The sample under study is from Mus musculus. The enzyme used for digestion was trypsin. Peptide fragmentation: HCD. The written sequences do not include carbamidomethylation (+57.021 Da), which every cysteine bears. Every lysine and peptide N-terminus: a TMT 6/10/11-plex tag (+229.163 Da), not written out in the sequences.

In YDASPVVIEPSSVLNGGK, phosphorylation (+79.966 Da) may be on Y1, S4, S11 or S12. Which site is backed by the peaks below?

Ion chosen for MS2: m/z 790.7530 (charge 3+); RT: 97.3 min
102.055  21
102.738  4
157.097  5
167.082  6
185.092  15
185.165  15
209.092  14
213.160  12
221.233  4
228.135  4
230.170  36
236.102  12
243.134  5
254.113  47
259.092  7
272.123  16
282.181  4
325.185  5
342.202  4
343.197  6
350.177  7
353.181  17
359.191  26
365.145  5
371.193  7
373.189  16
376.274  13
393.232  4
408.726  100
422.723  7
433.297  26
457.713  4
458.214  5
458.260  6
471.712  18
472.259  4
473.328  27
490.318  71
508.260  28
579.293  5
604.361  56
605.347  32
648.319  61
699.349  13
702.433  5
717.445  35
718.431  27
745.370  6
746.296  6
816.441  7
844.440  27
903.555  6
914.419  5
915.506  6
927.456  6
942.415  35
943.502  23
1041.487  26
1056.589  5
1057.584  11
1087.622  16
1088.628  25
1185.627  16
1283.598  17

On the basis of b(1) at 393.232, b(2) at 508.260 and b(3) at 579.293, the site that fits is S4, not Y1. Localization to S4 is in line with b(6) at 942.415, b(7) at 1041.487 and b(9) at 1283.598; localization to S11 is not. b(6) at 942.415, b(7) at 1041.487 and b(9) at 1283.598: consistent with S4, not with S12. The modification is placed on S4, which gives YDAS[+79.9663]PVVIEPSSVLNGGK.

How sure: 99%
Annotated peaks: 102.055 -> immonium E | 157.097 -> int PS-CO | 167.082 -> int PS-H2O | 185.092 -> int PS | 185.165 -> int VI-CO | 213.160 -> int VI | 228.135 -> int LN | 230.170 -> cleaved tag | 243.134 -> int IE | 254.113 -> int PSS-H2O | 272.123 -> int PSS | 342.202 -> int VIE | 371.193 -> int PSSV | 376.274 -> y(1) | 393.232 -> b(1) | 433.297 -> y(2) | 490.318 -> y(3) | 508.260 -> b(2) | 579.293 -> b(3) | 604.361 -> y(4) | 648.319 -> b(4)-H3PO4 | 717.445 -> y(5) | 745.370 -> b(5)-H3PO4 | 746.296 -> b(4) | 844.440 -> b(6)-H3PO4 | 903.555 -> y(7) | 914.419 -> a(6) | 942.415 -> b(6) | 943.502 -> b(7)-H3PO4 | 1041.487 -> b(7) | 1056.589 -> b(8)-H3PO4 | 1087.622 -> y(9) | 1185.627 -> b(9)-H3PO4 | 1283.598 -> b(9)